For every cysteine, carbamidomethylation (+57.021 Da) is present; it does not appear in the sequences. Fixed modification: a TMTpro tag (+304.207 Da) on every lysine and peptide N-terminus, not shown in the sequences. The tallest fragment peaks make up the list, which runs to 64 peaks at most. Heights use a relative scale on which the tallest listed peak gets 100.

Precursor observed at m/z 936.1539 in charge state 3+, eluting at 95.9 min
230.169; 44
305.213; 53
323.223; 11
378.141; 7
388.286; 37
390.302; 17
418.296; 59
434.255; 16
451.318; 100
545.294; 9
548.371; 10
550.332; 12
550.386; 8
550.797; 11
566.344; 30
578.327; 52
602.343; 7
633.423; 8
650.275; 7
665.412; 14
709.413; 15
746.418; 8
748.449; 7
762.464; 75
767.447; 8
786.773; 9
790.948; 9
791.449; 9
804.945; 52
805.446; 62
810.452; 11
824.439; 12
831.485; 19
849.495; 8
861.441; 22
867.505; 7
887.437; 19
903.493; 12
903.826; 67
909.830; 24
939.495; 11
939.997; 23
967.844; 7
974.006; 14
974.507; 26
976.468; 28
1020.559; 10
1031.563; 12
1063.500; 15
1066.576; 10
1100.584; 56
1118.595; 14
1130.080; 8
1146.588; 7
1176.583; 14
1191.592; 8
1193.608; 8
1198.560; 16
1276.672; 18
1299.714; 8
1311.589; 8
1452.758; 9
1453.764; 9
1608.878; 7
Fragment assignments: {"y1": 451.318, "y2": 566.344, "y3": 665.412, "y4": 762.464, "y8": 1198.560, "b1": 418.296, "b2": 578.327, "b4": 746.418, "b5": 861.441, "b6": 976.468, "b7": 1063.500, "b8": 1176.583, "b9": 1608.878, "b9²⁺": 804.945, "b12²⁺": 939.495, "y5-H3PO4": 831.485, "y8-H3PO4": 1100.584, "y8-H3PO4²⁺": 550.797, "b13-H3PO4²⁺": 974.006, "a1": 390.302, "a2": 550.332, "p-H3PO4³⁺": 903.493, "int. SIK": 633.423, "int. DSIK": 748.449, "cleaved tag": 305.213, "b9²⁺ iso1": 805.446, "b12²⁺ iso1": 939.997, "b13-H3PO4²⁺ iso1": 974.507}
ID: LCPADDSIKPGDS[Phospho]PVDK (almost certain, 98%)
Elemental formula: C100[13C]21H200N23[15N]6O41PS; Calculated monoisotopic mass: 2805.4441 Da; Mass error: -1.5 ppm; Explained intensity: 63%; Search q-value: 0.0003

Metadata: Conditions of this sample: fraction: 6. The digesting enzyme was trypsin. MS2 fragmentation method: HCD.